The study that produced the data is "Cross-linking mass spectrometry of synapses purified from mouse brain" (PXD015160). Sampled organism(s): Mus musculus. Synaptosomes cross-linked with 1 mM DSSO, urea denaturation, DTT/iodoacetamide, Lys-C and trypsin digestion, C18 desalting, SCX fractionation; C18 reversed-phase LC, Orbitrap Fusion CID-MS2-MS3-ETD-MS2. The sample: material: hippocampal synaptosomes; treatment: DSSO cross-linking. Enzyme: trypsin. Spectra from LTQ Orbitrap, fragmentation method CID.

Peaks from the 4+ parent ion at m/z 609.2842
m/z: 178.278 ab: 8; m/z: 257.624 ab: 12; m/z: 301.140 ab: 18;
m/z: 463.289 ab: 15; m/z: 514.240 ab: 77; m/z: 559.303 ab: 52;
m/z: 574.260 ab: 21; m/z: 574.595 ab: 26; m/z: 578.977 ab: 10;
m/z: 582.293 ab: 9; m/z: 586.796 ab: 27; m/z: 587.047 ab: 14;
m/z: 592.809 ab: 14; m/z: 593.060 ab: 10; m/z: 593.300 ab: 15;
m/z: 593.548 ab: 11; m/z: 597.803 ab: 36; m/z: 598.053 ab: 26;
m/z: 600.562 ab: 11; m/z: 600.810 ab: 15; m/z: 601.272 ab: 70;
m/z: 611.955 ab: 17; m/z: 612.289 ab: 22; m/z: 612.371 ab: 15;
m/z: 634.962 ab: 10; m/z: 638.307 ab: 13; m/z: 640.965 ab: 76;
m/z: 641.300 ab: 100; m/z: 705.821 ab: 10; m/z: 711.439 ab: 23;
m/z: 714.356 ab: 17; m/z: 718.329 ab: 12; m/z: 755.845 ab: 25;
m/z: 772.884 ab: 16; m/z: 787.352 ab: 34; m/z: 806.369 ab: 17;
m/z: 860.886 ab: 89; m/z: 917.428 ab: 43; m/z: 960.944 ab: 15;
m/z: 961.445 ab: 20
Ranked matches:
1) NIQDNRVHC[Carbamidomethyl]C[Carbamidomethyl]LYFISPFGHG (confidence 0.90)
PTMs: carbamidomethylation on C9 and carbamidomethylation on C10; Monoisotopic mass: 2433.1107 Da; Backbone bonds with an ion: 5 of 19; Observed mass: 2433.108 Da
Identified fragments: 514.240 is y5, 257.624 is y5^2, 601.272 is y6, 301.140 is y6^2, 714.356 is y7, 705.821 is b11^2, 787.352 is b12^2, 860.886 is b13^2, 574.260 is b13^3, 917.428 is b14^2, 611.955 is b14^3, 960.944 is b15^2, 640.965 is b15^3, 574.595 is b13^3 iso1, 612.289 is b14^3 iso1, 641.300 is b15^3 iso1, 961.445 is b15^2 iso1